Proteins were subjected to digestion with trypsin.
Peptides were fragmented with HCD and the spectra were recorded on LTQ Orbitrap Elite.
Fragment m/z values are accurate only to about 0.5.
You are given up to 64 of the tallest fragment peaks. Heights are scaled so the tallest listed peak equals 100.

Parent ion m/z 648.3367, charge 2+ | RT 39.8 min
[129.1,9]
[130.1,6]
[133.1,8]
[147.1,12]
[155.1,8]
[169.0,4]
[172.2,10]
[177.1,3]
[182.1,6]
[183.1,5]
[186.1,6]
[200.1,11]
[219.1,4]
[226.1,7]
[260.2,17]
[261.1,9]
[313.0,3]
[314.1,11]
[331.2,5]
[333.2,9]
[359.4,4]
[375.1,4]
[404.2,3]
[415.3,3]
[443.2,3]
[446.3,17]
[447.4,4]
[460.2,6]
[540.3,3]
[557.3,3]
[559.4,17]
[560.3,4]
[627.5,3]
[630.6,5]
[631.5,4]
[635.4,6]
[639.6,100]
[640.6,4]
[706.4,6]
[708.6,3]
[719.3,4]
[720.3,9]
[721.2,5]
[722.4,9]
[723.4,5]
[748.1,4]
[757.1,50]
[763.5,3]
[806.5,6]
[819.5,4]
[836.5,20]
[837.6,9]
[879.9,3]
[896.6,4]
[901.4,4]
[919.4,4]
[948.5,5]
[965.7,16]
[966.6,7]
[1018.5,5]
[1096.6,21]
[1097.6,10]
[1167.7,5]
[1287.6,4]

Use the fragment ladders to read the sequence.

Converting the precursor at m/z 648.3367 (2+) to neutral mass gives 1294.659 Da.

y series, reading in from the C-terminus, initial value water plus a proton (19.018):
y1 147.1: +128.1 = K/Q
y2 260.2: +113.1 = L/I
y3 359.4: +99.2 = V
y4 446.3: +86.9 = S
y5 559.4: +113.1 = L/I
y6 722.4: +163.0 = Y
y7 836.5: +114.1 = N
y8 965.7: +129.2 = E
y9 1096.6: +130.9 = M
y10 1167.7: +71.1 = A
Taking the last y ion from MH+ leaves 128.0 = K/Q

b series read N-terminus first; origin at a proton (1.007):
b2 200.1: +199.1 = maybe A + K/Q; order not shown
b3 331.2: +131.1 = M
b4 460.2: +129.0 = E

It matches QAMENYLSVIK, which is 1294.659 Da by calculation. The ladders do not distinguish L from I or K from Q.

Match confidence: near certain
Peaks accounted for: 147.1 = y1; 260.2 = y2; 359.4 = y3; 446.3 = y4; 559.4 = y5; 722.4 = y6; 836.5 = y7; 965.7 = y8; 1096.6 = y9; 1167.7 = y10; 200.1 = b2; 331.2 = b3; 460.2 = b4; 129.1 = y1-H2O; 819.5 = y7-NH3; 948.5 = y8-NH3; 182.1 = b2-H2O; 313.0 = b3-H2O; 314.1 = b3-NH3; 443.2 = b4-NH3; 557.3 = b5-NH3; 719.3 = b6-H2O; 720.3 = b6-NH3; 919.4 = b8-H2O; 1018.5 = b9-H2O; 172.2 = a2; 639.6 = p-H2O^2+; 447.4 = y4 M+1; 560.3 = y5 M+1; 721.2 = b6-NH3 M+1; 723.4 = y6 M+1; 837.6 = y7 M+1; 966.6 = y8 M+1; 1097.6 = y9 M+1